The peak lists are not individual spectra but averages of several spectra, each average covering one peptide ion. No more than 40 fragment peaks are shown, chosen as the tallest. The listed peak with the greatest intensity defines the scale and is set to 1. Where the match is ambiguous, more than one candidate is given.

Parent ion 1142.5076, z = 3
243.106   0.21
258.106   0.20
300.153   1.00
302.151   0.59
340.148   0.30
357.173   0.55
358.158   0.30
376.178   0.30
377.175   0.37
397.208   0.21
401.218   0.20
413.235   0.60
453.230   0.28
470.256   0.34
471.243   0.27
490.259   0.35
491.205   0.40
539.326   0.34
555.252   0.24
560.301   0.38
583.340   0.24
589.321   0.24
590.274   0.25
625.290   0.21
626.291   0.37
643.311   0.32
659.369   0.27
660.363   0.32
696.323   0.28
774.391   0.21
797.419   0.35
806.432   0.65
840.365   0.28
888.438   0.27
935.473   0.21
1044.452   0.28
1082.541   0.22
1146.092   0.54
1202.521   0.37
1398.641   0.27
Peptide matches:
  GLMVGNALMDDETDQTGMVDYAWDHAVISDR - 0.90
Modifications: none | Share of listed intensity explained: 26%
Marked peaks: 377.175 = y3, 490.259 = y4, 589.321 = y5, 660.363 = y6, 797.419 = y7, 302.151 = b3, 401.218 = b4, 643.311 = b7, 555.252 = b6-NH3, 626.291 = b7-NH3, 243.106 = int(GNA)

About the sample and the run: The sample derives from Zea mays. Frag. method: CID.